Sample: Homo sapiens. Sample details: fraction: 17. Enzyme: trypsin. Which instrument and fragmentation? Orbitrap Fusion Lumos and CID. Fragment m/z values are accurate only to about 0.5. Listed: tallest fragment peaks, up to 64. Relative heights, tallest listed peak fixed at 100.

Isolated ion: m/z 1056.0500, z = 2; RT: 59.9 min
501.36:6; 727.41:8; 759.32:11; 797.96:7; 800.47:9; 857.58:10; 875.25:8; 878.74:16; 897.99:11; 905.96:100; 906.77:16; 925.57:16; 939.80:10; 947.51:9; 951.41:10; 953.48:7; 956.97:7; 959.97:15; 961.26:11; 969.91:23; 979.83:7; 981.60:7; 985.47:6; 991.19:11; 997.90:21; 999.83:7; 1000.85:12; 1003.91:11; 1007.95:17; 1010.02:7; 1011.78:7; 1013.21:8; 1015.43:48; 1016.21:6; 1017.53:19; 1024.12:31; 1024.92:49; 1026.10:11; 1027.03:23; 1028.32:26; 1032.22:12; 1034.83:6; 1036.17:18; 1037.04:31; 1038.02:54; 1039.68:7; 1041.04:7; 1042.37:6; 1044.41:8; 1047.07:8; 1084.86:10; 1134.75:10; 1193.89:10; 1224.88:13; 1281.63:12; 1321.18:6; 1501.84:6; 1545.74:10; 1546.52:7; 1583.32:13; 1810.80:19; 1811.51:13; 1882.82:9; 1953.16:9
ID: [+229.1629]-APPAPLAASEVTNSNSAER [90%]
Modified residues: a TMT 6/10/11-plex tag on the N-terminus | Matched intensity: 18% | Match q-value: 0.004 | Source protein: Inner nuclear membrane protein Man1 (LEMD3, Q9Y2U8) | Location: 172-190 | Protein's organism: Homo sapiens | Precursor neutral mass: 2110.085 Da | Order not shown by the fragments: P3-A4, P5-E10, V11-R19
Interpreted peaks: y(7)-H2O+ at 759.32; y(17)++ at 857.58; y(18)++ at 905.96; parent-H2O++ at 1047.07; b(10)+ at 1134.75; y(15)+ at 1545.74; y(18)+ at 1810.80